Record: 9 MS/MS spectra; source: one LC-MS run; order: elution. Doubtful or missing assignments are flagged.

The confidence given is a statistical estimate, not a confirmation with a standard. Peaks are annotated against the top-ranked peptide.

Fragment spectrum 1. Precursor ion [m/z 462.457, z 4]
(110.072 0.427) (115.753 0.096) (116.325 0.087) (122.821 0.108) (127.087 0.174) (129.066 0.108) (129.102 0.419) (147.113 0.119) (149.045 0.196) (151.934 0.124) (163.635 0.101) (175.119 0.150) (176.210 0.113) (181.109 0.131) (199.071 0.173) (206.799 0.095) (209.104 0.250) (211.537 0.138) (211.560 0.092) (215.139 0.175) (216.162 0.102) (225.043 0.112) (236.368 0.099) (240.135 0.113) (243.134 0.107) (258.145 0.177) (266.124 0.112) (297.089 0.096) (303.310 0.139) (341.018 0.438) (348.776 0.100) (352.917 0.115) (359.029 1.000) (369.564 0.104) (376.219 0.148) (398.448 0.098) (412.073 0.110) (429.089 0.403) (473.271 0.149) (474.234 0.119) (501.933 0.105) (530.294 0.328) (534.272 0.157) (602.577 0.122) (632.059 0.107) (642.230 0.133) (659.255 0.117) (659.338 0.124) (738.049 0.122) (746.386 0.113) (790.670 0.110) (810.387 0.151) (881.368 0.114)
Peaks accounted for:
147.113: y1 +K
376.219: y3 +TQ
473.271: y4 +P
530.294: y5 +G
659.338: y6 +E
129.066: b2 +AG
266.124: b3 +H
642.230: b6 +SC(cam)E
129.102: y1-H2O
258.145: y2-NH3
881.368: b8-H2O
110.072: immonium H
Shortlist:
1) AGHSC(cam)EKENSSEGPTQK at M+1 | 0.85
2) AGHSC(cam)EKEN(deam)SSEGPTQK | 0.10
Molecular formula: C72H116N24O31S; Calculated monoisotopic mass: 1844.7959 Da; Measured neutral mass: 1845.799 Da (M+1 peak); Order not shown by the fragments: A1-G2, S4-E6, K7-S11, T15-Q16

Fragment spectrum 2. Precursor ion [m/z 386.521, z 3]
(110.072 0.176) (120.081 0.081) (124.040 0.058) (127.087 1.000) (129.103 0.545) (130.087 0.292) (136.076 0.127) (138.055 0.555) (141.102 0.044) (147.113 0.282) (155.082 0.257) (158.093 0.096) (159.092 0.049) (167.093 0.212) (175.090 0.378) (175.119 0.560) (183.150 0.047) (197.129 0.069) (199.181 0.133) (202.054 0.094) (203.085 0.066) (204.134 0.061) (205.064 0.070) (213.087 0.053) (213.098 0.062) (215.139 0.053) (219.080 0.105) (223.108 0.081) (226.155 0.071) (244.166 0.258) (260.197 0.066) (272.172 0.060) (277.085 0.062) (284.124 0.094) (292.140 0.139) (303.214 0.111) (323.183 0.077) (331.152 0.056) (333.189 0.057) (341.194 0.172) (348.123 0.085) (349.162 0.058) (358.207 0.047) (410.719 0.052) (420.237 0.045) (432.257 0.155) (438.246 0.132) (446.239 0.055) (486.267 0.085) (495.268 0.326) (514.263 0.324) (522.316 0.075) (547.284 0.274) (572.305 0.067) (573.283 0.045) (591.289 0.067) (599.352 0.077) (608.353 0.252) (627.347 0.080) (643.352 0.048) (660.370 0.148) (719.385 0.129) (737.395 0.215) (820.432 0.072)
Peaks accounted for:
147.113: y1 +K
341.194: y2 +H(cam)
438.246: y3 +P
495.268: y4 +G
608.353: y5 +L
737.395: y6 +E
219.080: b2 +AM(ox)
129.103: y1-H2O
130.087: y1-NH3
323.183: y2-H2O
420.237: y3-H2O
719.385: y6-H2O
155.082: b2-CH4SO
349.162: int(GPH(cam))
110.072: immonium H
Shortlist:
1) AM(ox)AMELGPH(cam)K | 0.60
2) AMAM(ox)ELGPH(cam)K | 0.15
Measured neutral mass: 1156.541 Da

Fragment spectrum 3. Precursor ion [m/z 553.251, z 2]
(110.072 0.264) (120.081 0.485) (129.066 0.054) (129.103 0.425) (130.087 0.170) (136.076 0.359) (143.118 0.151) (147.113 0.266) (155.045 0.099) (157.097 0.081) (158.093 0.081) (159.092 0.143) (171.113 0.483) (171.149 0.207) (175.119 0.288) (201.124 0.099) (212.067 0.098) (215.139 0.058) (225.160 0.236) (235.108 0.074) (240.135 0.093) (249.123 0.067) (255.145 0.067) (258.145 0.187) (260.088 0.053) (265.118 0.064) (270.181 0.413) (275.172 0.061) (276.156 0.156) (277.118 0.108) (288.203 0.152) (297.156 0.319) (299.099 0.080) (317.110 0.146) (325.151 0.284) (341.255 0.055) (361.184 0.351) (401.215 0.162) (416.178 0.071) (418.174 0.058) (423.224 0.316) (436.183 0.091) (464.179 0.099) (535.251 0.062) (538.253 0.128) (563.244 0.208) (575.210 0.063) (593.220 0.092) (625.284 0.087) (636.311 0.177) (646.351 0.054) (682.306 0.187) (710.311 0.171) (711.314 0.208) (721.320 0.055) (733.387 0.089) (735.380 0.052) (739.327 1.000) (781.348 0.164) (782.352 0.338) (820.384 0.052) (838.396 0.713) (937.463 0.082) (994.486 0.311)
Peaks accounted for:
175.119: y1 +R
361.184: y3 +GE
563.244: y5 +SD
710.311: y6 +F
781.348: y7 +A
155.045: b2 +GN(-nh3)
212.067: b3 +G
325.151: b4 +I
158.093: y1-NH3
297.156: a4
120.081: immonium F
Shortlist:
1) GN(-nh3)GIAFSDGER | 0.70
Measured neutral mass: 1104.487 Da

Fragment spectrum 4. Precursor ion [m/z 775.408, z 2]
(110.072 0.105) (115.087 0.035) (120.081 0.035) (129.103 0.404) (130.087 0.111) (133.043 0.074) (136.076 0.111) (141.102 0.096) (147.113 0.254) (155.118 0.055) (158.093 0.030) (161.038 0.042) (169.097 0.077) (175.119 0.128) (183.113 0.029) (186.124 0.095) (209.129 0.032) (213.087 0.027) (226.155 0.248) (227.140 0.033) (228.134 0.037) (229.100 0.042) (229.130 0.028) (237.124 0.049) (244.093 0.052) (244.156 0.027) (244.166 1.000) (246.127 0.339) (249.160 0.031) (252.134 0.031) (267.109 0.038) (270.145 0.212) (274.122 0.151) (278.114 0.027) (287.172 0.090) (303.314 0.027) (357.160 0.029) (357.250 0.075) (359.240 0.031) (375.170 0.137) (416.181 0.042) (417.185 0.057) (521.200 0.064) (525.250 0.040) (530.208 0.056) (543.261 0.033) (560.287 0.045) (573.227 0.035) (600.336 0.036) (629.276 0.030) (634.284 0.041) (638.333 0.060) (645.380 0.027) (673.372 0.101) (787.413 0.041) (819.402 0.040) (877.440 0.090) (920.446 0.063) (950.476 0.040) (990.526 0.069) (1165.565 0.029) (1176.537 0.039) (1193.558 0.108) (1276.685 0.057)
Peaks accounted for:
147.113: y1 +K
244.166: y2 +P
357.250: y3 +I
600.336: y6 +GGE
877.440: y8 +NY
990.526: y9 +I
1276.685: y11 +TK(cam)
274.122: b2 +C(cam)L
375.170: b3 +T
560.287: b4 +K(cam)
673.372: b5 +I
787.413: b6 +N
950.476: b7 +Y
1193.558: b10 +GGE
129.103: y1-H2O
130.087: y1-NH3
226.155: y2-H2O
227.140: y2-NH3
357.160: b3-H2O
543.261: b4-NH3
1176.537: b10-NH3
133.043: a1
246.127: a2
645.380: a5
1165.565: a10
228.134: int(IN)
244.093: int(GGE)
278.114: int(NY)
287.172: int(TK(cam))
136.076: immonium Y
Shortlist:
1) C(cam)LTK(cam)INYGGEIPK | 0.90
Molecular formula: C68H112N18O21S; Calculated monoisotopic mass: 1548.7970 Da; Measured neutral mass: 1548.801 Da; Order not shown by the fragments: C1-L2, G8-E10

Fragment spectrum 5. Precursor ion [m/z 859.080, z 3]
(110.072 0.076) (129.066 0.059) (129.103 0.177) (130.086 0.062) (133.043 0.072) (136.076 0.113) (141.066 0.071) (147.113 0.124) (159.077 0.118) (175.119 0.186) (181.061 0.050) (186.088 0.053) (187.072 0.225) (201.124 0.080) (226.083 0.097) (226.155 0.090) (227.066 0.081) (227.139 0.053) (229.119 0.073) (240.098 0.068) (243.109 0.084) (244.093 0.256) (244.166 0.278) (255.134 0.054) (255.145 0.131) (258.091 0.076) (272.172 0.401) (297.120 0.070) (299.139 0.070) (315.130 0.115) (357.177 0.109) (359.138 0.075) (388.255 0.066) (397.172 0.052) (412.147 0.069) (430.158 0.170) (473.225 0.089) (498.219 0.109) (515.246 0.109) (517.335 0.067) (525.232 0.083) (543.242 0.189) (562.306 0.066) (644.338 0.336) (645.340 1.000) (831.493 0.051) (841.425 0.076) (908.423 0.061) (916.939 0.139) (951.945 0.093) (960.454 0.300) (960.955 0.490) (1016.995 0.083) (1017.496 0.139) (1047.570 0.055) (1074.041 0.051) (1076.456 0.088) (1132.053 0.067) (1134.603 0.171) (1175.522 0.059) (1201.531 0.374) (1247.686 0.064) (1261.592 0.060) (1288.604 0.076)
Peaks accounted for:
175.119: y1 +R
562.306: y5
916.939: y16²⁺
960.454: y17²⁺ +S
1016.995: y18²⁺ +I
187.072: b2 +GE
315.130: b3 +Q
430.158: b4 +D
543.242: b5 +L
1076.456: y9-NH3
1175.522: y10-NH3
1288.604: y11-NH3
908.423: y16-NH3²⁺
951.945: y17-NH3²⁺
297.120: b3-H2O
412.147: b4-H2O
525.232: b5-H2O
159.077: a2
515.246: a5
357.177: int(QDL)
133.043: immonium C(cam)
960.955: y17²⁺ iso1
1017.496: y18²⁺ iso1
Shortlist:
1) GEQDLISN(deam)GQQVLVC(cam)NQEGSSRR | 0.75
2) GEQDLISNGQ(deam)QVLVC(cam)NQEGSSRR | 0.05
3) GEQDLISNGQQ(deam)VLVC(cam)NQEGSSRR | 0.05
Measured neutral mass: 2574.218 Da

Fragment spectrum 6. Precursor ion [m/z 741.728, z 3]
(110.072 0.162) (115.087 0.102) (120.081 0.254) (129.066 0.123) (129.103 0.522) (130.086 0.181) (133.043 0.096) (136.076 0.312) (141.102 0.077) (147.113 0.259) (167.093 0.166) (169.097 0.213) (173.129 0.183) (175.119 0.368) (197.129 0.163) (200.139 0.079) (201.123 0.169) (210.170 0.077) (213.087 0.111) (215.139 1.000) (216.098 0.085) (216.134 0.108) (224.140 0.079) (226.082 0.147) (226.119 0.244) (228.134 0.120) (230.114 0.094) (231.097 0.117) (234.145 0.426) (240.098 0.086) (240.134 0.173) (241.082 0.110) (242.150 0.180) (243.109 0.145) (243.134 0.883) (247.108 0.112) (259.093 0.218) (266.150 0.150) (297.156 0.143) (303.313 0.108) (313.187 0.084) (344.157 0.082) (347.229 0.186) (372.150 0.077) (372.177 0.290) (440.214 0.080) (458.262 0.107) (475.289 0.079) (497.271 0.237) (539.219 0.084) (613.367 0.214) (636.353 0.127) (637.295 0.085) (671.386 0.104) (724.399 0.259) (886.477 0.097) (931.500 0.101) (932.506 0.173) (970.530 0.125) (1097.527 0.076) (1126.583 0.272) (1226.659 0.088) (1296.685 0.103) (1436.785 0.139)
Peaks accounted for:
147.113: y1 +K
234.145: y2 +S
347.229: y3 +I
475.289: y4 +Q
932.506: y8
1126.583: y9 +H(cam)
1296.685: y11 +AV
243.134: b2 +IE
372.177: b3 +E
129.103: y1-H2O
130.086: y1-NH3
216.134: y2-H2O
458.262: y4-NH3
215.139: a2
344.157: int(NTQ)
539.219: int(H(cam)SEQ)
110.072: immonium H
Shortlist:
1) IEELNTQVAVH(cam)SEQIQISK | 0.75
Measured neutral mass: 2222.162 Da

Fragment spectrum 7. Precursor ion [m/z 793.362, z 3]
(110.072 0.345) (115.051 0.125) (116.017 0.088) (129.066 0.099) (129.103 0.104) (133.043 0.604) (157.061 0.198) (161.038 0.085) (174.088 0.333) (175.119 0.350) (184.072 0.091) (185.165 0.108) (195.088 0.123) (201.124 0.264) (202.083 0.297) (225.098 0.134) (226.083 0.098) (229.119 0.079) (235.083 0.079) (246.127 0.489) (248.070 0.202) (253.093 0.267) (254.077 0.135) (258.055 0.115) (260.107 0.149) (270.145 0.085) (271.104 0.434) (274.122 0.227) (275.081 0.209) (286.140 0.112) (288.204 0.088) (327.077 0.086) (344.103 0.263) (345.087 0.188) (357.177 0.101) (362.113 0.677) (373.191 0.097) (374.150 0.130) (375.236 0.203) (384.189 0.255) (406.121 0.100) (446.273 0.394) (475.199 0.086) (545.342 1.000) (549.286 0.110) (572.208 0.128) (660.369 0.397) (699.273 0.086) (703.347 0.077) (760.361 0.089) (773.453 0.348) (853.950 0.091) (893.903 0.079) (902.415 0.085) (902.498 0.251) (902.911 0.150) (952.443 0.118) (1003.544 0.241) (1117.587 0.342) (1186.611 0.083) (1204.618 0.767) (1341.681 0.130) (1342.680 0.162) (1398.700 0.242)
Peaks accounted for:
175.119: y1 +R
288.204: y2 +L
375.236: y3 +S
446.273: y4 +A
545.342: y5 +V
660.369: y6 +D
773.453: y7 +I
902.498: y8 +E
1003.544: y9 +T
1117.587: y10 +N
1204.618: y11 +S
1341.681: y12 +H
1398.700: y13 +G
902.911: y16²⁺ +C(cam)N(deam)M
952.443: y17²⁺ +V
202.083: b2 +NS
362.113: b3 +C(cam)
475.199: b4 +I
1186.611: y11-H2O
893.903: y16-H2O²⁺
184.072: b2-H2O
344.103: b3-H2O
345.087: b3-NH3
174.088: a2
195.088: int(GH)
201.124: int(SL)
225.098: int(HS)
229.119: int(ID)
246.127: int(C(cam)I-CO)
248.070: int(SC(cam))
260.107: int(VC(cam))
274.122: int(C(cam)I)
286.140: int(DVA)
373.191: int(C(cam)IV)
110.072: immonium H
133.043: immonium C(cam)
1342.680: y12 iso1
Shortlist:
1) NSC(cam)IVC(cam)N(deam)MGHSNTEIDVASLR | 0.50
2) NSC(cam)IVC(cam)NMGHSNTEIDVASLR at M+1 | 0.45
Measured neutral mass: 2377.064 Da

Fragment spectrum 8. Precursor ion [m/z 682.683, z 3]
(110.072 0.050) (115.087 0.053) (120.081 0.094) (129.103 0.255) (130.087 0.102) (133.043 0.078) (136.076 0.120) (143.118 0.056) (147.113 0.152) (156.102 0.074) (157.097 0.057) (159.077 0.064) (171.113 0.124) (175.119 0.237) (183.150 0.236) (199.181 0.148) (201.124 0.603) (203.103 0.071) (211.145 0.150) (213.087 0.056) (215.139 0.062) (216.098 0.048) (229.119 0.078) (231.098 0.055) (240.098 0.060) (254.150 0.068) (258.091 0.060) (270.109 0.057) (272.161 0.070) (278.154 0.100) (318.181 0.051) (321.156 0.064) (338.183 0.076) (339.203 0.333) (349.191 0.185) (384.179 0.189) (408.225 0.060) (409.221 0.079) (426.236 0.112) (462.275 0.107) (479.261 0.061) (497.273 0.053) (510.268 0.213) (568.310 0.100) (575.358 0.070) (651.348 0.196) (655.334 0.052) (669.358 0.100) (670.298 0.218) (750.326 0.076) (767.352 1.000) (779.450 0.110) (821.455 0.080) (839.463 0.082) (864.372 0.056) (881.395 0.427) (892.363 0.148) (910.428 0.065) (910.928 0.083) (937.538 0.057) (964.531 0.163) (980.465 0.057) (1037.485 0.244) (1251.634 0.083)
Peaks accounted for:
147.113: y1 +K
408.225: y3 +FN
254.150: y4²⁺ +V
651.348: y6 +SG
339.203: b3 +QLP
510.268: b5 +NG
129.103: y1-H2O
130.087: y1-NH3
120.081: immonium F
Shortlist:
1) QLPNGDWPQENISGVFNK at M+3 | 0.50
Measured neutral mass: 2045.027 Da (M+3 peak)

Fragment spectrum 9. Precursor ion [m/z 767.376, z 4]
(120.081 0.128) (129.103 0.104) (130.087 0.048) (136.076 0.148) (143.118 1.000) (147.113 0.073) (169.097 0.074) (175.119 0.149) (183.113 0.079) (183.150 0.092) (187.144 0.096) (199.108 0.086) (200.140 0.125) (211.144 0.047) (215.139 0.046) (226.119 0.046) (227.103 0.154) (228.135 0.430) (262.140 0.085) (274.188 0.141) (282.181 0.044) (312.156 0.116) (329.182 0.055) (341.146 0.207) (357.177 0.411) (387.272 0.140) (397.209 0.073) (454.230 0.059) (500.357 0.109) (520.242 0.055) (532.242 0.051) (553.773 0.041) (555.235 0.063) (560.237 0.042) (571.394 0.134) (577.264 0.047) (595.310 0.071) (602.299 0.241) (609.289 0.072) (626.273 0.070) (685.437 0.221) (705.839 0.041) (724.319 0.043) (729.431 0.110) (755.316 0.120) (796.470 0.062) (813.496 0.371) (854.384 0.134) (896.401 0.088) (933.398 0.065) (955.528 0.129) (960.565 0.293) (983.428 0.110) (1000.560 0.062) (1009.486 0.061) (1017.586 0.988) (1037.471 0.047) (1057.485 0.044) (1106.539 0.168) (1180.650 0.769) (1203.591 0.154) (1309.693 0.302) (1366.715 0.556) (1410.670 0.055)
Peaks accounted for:
147.113: y1 +K
262.140: y2 +D
609.289: y5 +FAE
724.319: y6 +D
896.401: y8 +TA
1009.486: y9 +L
1106.539: y10 +P
553.773: y10²⁺
1203.591: y11 +P
602.299: y11²⁺
555.235: b4
626.273: b5 +A
755.316: b6 +E
854.384: b7 +V
983.428: b8 +E
1410.670: b12
705.839: b12²⁺
129.103: y1-H2O
130.087: y1-NH3
120.081: immonium F
Shortlist:
1) SH(cam)C(cam)IAEVEKDAIPENLPPLTADFAEDK | 0.50
2) (cam)-SHC(cam)IAEVEKDAIPENLPPLTADFAEDK | 0.20
Measured neutral mass: 3065.475 Da

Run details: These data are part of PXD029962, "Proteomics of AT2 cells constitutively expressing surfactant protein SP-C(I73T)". The sample was taken from Mus musculus. Conditions of this sample: strain: C57BL/6J; material: isolated lung alveolar type 2 cells; genotype: wild type (WT/CreERT). Proteins were digested with trypsin. Fragment spectra were generated by HCD and measured on Q Exactive HF.